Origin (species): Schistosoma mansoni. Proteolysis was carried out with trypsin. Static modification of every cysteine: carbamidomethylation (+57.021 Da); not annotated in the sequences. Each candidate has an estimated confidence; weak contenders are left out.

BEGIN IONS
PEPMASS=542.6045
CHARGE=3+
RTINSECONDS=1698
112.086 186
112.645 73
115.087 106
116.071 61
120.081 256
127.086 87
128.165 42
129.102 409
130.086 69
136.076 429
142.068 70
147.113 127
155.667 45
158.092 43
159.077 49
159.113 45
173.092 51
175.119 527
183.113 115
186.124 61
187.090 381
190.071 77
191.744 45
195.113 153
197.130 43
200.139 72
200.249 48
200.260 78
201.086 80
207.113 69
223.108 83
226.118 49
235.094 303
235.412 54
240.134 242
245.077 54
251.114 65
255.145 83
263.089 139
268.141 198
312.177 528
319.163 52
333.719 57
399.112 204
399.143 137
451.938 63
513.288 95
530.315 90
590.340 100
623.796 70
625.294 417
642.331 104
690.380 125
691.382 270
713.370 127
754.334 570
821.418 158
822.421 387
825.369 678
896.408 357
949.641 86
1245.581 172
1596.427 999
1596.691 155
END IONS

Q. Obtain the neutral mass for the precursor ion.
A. 1624.792 Da, where the mass equals 3 times (m/z − 1.00728).

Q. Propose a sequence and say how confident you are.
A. (pyro)-QRIEDEAAAEQARR
ID confidence: 0.99
Other possibilities: -

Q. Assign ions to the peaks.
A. imm. R-NH3 (112.086), y1-NH3 (158.092), y1 (175.119), b2-NH3 (251.114), b2 (268.141), y4-NH3 (513.288), y4 (530.315), b5 (625.294), y5-NH3 (642.331), y6-NH3 (713.370), b6 (754.334), b7 (825.369), b8 (896.408), y11 (1245.581)

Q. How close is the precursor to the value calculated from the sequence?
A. Calculated m/z: 542.6045; error: 0.0 ppm.